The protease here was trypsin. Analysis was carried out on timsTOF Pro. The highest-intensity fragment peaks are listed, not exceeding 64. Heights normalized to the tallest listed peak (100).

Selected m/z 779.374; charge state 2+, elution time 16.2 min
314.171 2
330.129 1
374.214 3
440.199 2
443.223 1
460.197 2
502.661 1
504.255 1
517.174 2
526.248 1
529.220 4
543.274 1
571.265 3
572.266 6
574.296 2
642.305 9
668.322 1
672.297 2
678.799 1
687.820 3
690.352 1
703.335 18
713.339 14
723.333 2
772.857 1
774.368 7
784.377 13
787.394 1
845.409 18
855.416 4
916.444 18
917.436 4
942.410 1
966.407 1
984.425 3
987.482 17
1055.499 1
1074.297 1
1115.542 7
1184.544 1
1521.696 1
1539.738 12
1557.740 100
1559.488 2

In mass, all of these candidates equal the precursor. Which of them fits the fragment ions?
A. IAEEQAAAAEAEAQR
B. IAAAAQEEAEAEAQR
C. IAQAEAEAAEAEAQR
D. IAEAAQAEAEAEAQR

It's A: IAEEQAAAAEAEAQR. b and y ions matched to peaks: 16 for A, 8 for B, 10 for C and 9 for D.

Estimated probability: 99%
Peak annotations: 314.171 b3 | 330.129 AEE internal | 374.214 y3 | 543.274 a5 | 571.265 b5 | 574.296 y5 | 642.305 b6 | 678.799 y13-NH3^2+ | 703.335 y6 | 713.339 b7 | 774.368 y7 | 784.377 b8 | 845.409 y8 | 855.416 b9 | 916.444 y9 | 987.482 y10 | 1055.499 b11 | 1115.542 y11 | 1184.544 b12 | 1557.740 prec